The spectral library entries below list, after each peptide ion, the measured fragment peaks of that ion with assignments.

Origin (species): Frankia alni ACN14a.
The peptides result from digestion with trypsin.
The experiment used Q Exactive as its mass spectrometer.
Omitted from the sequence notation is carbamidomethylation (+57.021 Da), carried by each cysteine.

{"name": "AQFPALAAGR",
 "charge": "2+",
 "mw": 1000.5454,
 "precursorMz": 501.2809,
 "mz_array": [200.103, 655.389, 86.097, 802.458, 183.077, 328.198, 175.119, 773.415, 89.072, 201.124, 229.118, 72.082, 660.331, 545.303, 70.066, 888.441, 558.336, 120.081, 169.097, 183.113, 487.300, 374.215, 416.262, 347.171, 143.118, 715.438, 401.733, 185.165, 166.050, 551.306, 172.107, 141.102, 187.072, 129.102, 303.178, 171.114, 246.155, 110.072, 353.218, 714.439, 136.077, 288.204, 282.179, 158.092, 245.128, 112.087, 636.354, 232.140, 492.288, 357.720, 129.066, 515.788, 616.373, 345.224, 217.134, 302.149, 102.055, 155.082, 638.365, 573.342, 157.134, 101.072, 213.160, 480.764],
 "intensity_array": [100, 89, 80, 34, 32, 27, 23, 21, 21, 20, 20, 19, 19, 16, 16, 16, 15, 13, 11, 10, 10, 10, 10, 8, 7, 7, 6, 6, 5, 5, 5, 5, 5, 5, 5, 4, 4, 4, 4, 4, 4, 4, 4, 3, 3, 3, 3, 3, 3, 3, 3, 3, 3, 3, 3, 3, 3, 3, 3, 3, 2, 2, 2, 2],
 "annotation": ["b2", "y7", "imm(L/I)", "y8", "b2-NH3", "y7(2+)", "y1", "", "", "", "", "", "", "", "imm(P)", "", "y6", "imm(F)", "int PA", "", "y5", "y4", "", "b3", "", "", "y8(2+)", "", "", "", "a2", "int PA-CO", "", "", "y3", "", "", "", "int PALA", "", "", "", "int PAL", "y1-NH3", "int FP", "imm(R-NH3)", "", "y2", "", "", "int AG", "", "", "", "int FP-CO", "", "", "", "y7-NH3", "", "", "imm(Q)", "", ""]}
Assignment confidence: very strong

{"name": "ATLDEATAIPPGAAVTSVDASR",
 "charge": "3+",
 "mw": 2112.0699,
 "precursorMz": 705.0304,
 "mz_array": [614.320, 735.363, 1130.580, 634.315, 333.188, 834.432, 394.208, 755.356, 565.794, 323.171, 842.491, 1227.633, 905.467, 1033.526, 868.441, 226.119, 773.368, 547.283, 841.489, 684.319, 448.214, 737.354, 493.277, 1052.632, 995.626, 886.450, 297.155, 252.134, 175.119, 601.282, 605.314, 583.271, 895.449, 1142.695, 267.109, 396.167, 295.177, 155.081, 512.230, 366.213, 666.307, 470.188, 268.165, 173.092, 976.505, 316.114, 702.328, 530.246, 399.151, 465.284, 401.204, 396.223, 229.118, 594.328, 183.149, 355.159, 1051.631, 576.317, 330.165, 488.196, 414.177, 245.076, 454.230, 1209.630],
 "intensity_array": [100, 49, 26, 20, 18, 17, 16, 15, 14, 14, 13, 12, 11, 11, 8, 8, 8, 8, 8, 8, 8, 8, 8, 7, 7, 7, 7, 6, 6, 6, 6, 6, 5, 5, 5, 5, 5, 4, 4, 4, 4, 4, 4, 4, 4, 4, 4, 3, 3, 3, 3, 3, 3, 3, 3, 3, 3, 2, 2, 2, 2, 2, 2, 2],
 "annotation": ["y13(2+)", "y7", "y12", "y6", "y3", "y8", "int PPGAA", "b8-H2O", "y12(2+)", "int PPGA", "", "y13", "y9", "y11", "b9-H2O", "int PGA", "b8", "y5", "", "b7-H2O", "y4", "", "int PPGAAV", "", "", "b9", "int PGAA", "int PPG", "y1", "b6", "y13-H2O(2+)", "b6-H2O", "", "", "", "", "", "b2-H2O", "b5-H2O", "", "", "", "b3-H2O", "b2", "y10", "int DEA", "b7", "b5", "", "", "b4", "int PGAAV", "int LD", "", "", "", "", "", "int TLD", "", "", "int DE", "", "y13-H2O"]}
Assignment confidence: very strong

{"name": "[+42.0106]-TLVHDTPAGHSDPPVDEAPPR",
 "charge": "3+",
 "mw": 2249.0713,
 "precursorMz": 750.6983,
 "mz_array": [977.505, 489.256, 239.139, 637.293, 880.450, 918.369, 934.462, 569.304, 440.262, 709.351, 459.688, 628.287, 947.940, 1273.583, 257.149, 608.301, 565.235, 684.331, 369.224, 1179.567, 522.270, 666.282, 1092.532, 771.371, 536.262, 889.434, 253.092, 821.895, 781.309, 632.296, 440.730, 879.911, 175.119, 988.503, 493.276, 450.683, 565.776, 877.448, 409.210, 356.218, 939.947, 989.474, 900.365, 870.401, 879.402, 579.254, 1255.563, 939.434, 975.471, 579.780, 509.222, 783.397, 354.141, 232.140, 744.693, 352.199, 745.375, 340.125, 397.147, 658.815, 824.392, 566.246, 763.304, 1101.585],
 "intensity_array": [100, 41, 26, 25, 20, 14, 14, 13, 12, 11, 10, 10, 10, 10, 9, 9, 8, 8, 8, 7, 7, 7, 7, 7, 7, 6, 6, 6, 6, 5, 5, 5, 5, 5, 4, 4, 4, 4, 4, 4, 4, 4, 4, 4, 4, 4, 4, 3, 3, 3, 3, 3, 3, 3, 3, 3, 3, 3, 3, 3, 3, 3, 3, 3],
 "annotation": ["y9", "y9(2+)", "b2-H2O", "b12(2+)", "y8", "", "b9", "y5", "y4", "b6", "", "b12-H2O(2+)", "y18(2+)", "b12", "b2", "b5", "int PAGHSD", "y6", "y3", "y11", "", "", "y10", "y15(2+)", "b10(2+)", "", "int HD", "y16(2+)", "", "y18(3+)", "y8(2+)", "y17(2+) M+1", "y1", "", "b4", "", "", "b8", "int DPPV", "b3", "", "", "", "y17-H2O(2+)", "y17(2+)", "", "b12-H2O", "", "", "b11(2+)", "", "y7", "int HDT", "", "parent-H2O(3+)", "y3-NH3", "", "int HSD", "int GHSD", "y12(2+)", "", "", "", ""]}
Assignment confidence: very strong